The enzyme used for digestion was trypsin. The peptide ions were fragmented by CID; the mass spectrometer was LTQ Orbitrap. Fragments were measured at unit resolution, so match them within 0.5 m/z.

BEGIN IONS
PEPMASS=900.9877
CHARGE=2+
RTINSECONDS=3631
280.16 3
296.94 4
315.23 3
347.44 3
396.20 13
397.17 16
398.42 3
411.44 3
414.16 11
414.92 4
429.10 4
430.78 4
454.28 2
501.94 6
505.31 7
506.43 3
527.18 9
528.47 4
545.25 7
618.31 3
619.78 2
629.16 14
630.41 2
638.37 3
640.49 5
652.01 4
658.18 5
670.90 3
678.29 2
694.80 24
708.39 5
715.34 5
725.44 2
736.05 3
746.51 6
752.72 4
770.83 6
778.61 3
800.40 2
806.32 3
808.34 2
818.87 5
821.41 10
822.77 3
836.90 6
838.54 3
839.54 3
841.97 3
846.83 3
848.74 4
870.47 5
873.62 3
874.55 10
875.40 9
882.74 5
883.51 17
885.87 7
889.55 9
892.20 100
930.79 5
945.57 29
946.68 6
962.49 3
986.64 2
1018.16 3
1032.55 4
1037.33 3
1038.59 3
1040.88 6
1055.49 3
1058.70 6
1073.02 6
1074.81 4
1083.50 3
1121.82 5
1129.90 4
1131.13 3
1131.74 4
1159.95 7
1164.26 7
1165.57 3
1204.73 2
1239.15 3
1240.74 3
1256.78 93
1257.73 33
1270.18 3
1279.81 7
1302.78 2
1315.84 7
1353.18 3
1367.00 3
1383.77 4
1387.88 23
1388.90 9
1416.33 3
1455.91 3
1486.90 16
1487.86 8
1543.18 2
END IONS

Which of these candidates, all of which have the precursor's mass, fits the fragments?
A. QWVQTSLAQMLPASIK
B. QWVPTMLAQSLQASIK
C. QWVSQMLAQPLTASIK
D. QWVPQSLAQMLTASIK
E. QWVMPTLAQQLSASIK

Answer: E

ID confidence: 99%
Marked peaks:
  315.23 b2
  396.20 b3-H2O
  397.17 b3-NH3
  414.16 b3
  505.31 y5
  527.18 b4-H2O
  545.25 b4
  629.16 y12++
  694.80 y13++
  715.34 a6
  725.44 b6-H2O
  746.51 y7
  838.54 b7-H2O
  874.55 y8
  892.20 prec-H2O++
  945.57 y9
  946.68 y9 isotope
  1038.59 b9-NH3
  1055.49 b9
  1058.70 y10
  1165.57 b10-H2O
  1256.78 y12
  1257.73 y12 isotope
  1383.77 b12
  1387.88 y13
  1388.90 y13 isotope
  1486.90 y14
  1487.86 y14 isotope